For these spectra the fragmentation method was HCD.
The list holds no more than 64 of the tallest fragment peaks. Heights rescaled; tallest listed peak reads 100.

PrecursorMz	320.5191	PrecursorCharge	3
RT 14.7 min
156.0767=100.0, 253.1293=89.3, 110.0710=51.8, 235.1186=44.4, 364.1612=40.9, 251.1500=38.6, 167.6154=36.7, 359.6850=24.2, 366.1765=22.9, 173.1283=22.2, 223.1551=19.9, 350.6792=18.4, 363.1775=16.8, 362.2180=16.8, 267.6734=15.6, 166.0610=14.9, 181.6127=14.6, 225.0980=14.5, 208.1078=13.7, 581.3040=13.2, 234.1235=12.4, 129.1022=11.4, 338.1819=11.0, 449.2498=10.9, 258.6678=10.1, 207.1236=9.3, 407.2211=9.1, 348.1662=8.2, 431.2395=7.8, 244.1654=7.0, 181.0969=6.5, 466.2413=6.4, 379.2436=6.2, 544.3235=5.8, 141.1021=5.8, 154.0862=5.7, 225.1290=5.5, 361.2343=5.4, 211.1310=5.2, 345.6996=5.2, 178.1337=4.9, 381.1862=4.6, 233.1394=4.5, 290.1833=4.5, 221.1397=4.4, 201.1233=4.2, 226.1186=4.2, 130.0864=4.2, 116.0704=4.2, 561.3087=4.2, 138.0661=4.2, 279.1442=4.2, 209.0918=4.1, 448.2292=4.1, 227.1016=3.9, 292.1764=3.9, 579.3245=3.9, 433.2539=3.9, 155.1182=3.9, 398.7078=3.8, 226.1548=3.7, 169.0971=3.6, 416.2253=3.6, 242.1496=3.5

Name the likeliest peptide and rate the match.
  KLHSLQPH	high

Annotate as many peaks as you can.
156.0767	y_1
253.1293	y_2
381.1862	y_3
581.3040	y_5
359.6850	y_6^2
416.2253	y_7^2
379.2436	b_3
290.1833	b_5^2
138.0661	y_1-H2O
235.1186	y_2-H2O
363.1775	y_3-H2O
364.1612	y_3-NH3
350.6792	y_6-H2O^2
407.2211	y_7-H2O^2
361.2343	b_3-H2O
362.2180	b_3-NH3
181.6127	b_3-NH3^2
449.2498	b_4-NH3
225.1290	b_4-NH3^2
345.6996	b_6-NH3^2
173.1283	internal SL-CO
201.1233	internal SL
223.1551	internal LH-CO
225.0980	internal HS
226.1186	internal QP
242.1496	internal LQ
251.1500	internal LH
338.1819	internal LHS
466.2413	internal HSLQ
110.0710	immonium H

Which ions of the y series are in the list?
y1, y2, y3, y5, y6 and y7.

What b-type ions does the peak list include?
b3 and b5.

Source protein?
Cytoplasmic dynein 1 heavy chain 1 (DYNC1H1, Q14204), residues 4112 to 4119.

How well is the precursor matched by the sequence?
The mass error is +0.6 ppm, as the calculated m/z is 320.5189.